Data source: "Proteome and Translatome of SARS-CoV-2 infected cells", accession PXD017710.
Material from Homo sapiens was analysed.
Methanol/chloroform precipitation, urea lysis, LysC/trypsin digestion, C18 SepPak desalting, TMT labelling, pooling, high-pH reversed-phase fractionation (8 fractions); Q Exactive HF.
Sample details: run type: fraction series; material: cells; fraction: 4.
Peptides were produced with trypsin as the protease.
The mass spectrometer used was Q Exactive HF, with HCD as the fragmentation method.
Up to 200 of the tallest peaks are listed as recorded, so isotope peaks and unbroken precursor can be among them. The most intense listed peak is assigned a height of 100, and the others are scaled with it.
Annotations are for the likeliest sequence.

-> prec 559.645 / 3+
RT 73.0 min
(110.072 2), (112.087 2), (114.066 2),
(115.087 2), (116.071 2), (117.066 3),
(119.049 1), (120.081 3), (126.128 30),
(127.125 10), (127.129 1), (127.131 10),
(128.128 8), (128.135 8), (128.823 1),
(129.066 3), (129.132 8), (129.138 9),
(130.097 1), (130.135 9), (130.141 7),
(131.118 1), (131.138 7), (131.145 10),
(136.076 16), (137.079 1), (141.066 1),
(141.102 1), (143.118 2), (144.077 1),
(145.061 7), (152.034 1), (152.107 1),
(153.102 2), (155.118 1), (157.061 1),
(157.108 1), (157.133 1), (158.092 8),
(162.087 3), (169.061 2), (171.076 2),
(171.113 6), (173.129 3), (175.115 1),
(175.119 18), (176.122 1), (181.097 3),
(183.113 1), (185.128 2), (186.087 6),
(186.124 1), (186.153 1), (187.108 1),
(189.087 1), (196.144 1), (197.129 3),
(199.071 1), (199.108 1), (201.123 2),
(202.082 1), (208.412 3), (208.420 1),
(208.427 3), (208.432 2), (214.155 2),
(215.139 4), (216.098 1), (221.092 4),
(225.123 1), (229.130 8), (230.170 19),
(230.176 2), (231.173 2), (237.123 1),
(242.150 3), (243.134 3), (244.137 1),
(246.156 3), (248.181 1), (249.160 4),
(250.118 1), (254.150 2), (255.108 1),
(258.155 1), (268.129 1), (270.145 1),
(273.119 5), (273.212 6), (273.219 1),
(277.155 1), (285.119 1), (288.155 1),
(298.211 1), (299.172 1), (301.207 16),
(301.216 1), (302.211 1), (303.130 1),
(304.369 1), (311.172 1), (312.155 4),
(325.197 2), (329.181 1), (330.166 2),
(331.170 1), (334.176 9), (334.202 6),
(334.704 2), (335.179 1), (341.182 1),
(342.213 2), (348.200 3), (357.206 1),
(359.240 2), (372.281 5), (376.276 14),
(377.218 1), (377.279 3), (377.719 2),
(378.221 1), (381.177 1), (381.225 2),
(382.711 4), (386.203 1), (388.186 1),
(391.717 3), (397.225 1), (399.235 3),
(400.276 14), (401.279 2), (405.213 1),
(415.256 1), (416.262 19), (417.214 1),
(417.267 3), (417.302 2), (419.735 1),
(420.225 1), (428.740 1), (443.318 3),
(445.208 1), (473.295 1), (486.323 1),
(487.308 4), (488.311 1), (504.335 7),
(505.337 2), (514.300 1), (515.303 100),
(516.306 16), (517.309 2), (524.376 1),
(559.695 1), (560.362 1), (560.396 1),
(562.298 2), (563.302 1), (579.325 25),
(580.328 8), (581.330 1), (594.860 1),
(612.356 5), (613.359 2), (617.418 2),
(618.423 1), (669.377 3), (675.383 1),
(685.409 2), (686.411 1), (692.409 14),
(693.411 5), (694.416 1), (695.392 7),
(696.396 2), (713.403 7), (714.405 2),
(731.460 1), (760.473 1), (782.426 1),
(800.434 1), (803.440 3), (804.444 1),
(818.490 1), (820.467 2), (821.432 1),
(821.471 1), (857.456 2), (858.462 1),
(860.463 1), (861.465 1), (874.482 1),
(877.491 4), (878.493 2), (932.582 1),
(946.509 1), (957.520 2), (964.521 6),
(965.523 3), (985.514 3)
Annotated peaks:
175.119 y1 +R
246.156 y2 +A
359.240 y3 +L
416.262 y4 +G
579.325 y5 +Y
692.409 y6 +L
820.467 y7 +Q
877.491 y8 +G
964.521 y9 +S
301.207 b1 +[TMT6plex]-A
400.276 b2 +V
515.303 b3 +D
612.356 b4 +P
713.403 b5 +T
800.434 b6 +S
857.456 b7 +G
985.514 b8 +Q
157.108 y1-H2O
158.092 y1-NH3
229.130 y2-NH3
342.213 y3-NH3
399.235 y4-NH3
562.298 y5-NH3
675.383 y6-NH3
803.440 y7-NH3
860.463 y8-NH3
946.509 y9-H2O
695.392 b5-H2O
782.426 b6-H2O
273.212 a1
372.281 a2
487.308 a3
685.409 a5
957.520 a8
117.066 SG-CO internal
143.118 GL-CO internal
145.061 SG internal
157.133 LA-CO internal
171.076 TS-H2O internal
171.113 GL internal
181.097 PT-H2O internal
185.128 LA internal
186.087 GQ internal
189.087 TS internal
199.108 PT internal
214.155 QL-CO internal
221.092 YG internal
242.150 QL internal
249.160 LY-CO internal
255.108 SGQ-H2O internal
273.119 SGQ internal
277.155 LY internal
299.172 GQL internal
312.155 VDP internal
334.176 LYG internal
386.203 SGQL internal
405.213 QLY internal
112.087 R-NH3 immonium
136.076 Y immonium
230.170 intact tag
126.128 reporter ion
127.125 reporter ion
127.129 reporter ion
127.131 reporter ion
128.128 reporter ion
128.135 reporter ion
129.132 reporter ion
129.138 reporter ion
130.135 reporter ion
130.141 reporter ion
131.138 reporter ion
131.145 reporter ion
137.079 Y immonium isotope
176.122 y1 isotope
231.173 intact tag isotope
302.211 b1 isotope
335.179 LYG internal isotope
401.279 b2 isotope
417.267 y4 isotope
488.311 a3 isotope
516.306 b3 isotope
517.309 b3 2nd isotope
563.302 y5-NH3 isotope
580.328 y5 isotope
581.330 y5 2nd isotope
613.359 b4 isotope
686.411 a5 isotope
693.411 y6 isotope
694.416 y6 2nd isotope
696.396 b5-H2O isotope
714.405 b5 isotope
804.444 y7-NH3 isotope
821.471 y7 isotope
858.462 b7 isotope
861.465 y8-NH3 isotope
878.493 y8 isotope
965.523 y9 isotope
Ranking: {"[TMT6plex]-AVDPTSGQLYGLAR": 0.99}
Formula: C71[13C]4H122N19[15N]O23
Theoretical neutral mass: 1675.9096 Da
Matched intensity: 76%
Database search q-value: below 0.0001
From protein: Nuclear pore membrane glycoprotein 210 (NUP210, Q8TEM1)
Protein's organism: Homo sapiens
Stretches of unproven order: none